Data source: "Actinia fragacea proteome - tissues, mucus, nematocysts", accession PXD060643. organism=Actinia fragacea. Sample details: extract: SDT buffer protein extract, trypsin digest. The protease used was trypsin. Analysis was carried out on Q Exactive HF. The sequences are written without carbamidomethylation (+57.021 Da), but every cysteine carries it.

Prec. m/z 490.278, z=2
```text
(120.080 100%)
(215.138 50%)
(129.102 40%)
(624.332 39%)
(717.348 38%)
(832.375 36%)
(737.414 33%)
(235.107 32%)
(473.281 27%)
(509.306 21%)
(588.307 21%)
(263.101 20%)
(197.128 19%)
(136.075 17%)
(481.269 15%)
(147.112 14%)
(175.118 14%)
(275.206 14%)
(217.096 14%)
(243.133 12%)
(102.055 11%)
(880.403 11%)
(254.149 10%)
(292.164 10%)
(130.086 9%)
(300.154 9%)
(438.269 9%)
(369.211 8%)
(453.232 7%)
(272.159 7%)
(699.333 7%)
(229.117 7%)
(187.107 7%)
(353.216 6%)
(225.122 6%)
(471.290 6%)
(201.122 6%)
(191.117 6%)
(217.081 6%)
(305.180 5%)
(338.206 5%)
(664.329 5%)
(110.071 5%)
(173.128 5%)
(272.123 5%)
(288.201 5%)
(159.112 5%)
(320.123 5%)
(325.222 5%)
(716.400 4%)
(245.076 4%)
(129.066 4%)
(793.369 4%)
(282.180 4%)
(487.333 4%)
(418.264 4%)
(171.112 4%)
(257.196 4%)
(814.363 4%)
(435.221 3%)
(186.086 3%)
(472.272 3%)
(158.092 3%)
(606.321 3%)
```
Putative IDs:
#1 ELLDAYKK (99%)
Explained intensity: 39% | Bonds covered: 6 of 7 | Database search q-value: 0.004 | Observed mass: 978.541 Da
Fragment matches:
ion	m/z
a1	102.06
y1-H2O	129.10
y1-NH3	130.09
Y immonium	136.08
y1	147.11
a2	215.14
b2-H2O	225.12
b2	243.13
y2-H2O	257.20
y2	275.21
int(LDA)	300.15
b3-H2O	338.21
y6^2	369.21
y3	438.27
b4-H2O	453.23
parent-H2O^2	481.27
y4	509.31
y5-H2O	606.32
y5	624.33
y6	737.41